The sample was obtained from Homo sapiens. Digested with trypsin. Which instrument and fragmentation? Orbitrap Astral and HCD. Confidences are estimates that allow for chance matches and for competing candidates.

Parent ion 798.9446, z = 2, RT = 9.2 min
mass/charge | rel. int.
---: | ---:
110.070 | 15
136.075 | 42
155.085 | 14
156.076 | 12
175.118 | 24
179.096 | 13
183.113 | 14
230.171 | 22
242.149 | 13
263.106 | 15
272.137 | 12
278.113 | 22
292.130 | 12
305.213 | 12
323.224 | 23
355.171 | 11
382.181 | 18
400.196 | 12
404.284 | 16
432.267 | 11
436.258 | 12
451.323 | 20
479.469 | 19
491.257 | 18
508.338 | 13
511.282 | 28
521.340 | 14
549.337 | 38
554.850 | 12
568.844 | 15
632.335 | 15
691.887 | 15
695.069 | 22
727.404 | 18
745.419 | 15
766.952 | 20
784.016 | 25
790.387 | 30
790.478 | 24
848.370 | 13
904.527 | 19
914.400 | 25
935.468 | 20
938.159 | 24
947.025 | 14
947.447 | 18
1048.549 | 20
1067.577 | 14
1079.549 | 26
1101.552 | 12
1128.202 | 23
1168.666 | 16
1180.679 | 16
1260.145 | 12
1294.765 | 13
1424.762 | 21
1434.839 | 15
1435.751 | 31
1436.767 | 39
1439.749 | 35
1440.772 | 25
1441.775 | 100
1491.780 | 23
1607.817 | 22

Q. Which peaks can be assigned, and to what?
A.
y1	175.118
y7	935.468
y8	1048.549
b1	436.258
b2	549.337
b4	790.478
b5	904.527
b6	1067.577
b7	1180.679
y2-NH3	272.137
y3-NH3	400.196
y6-NH3	790.387
a2	521.340
Imm-Y	136.075
intact tag	305.213

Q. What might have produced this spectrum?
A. [+304.2071]-MLLQNYLQNR (confidence 0.99)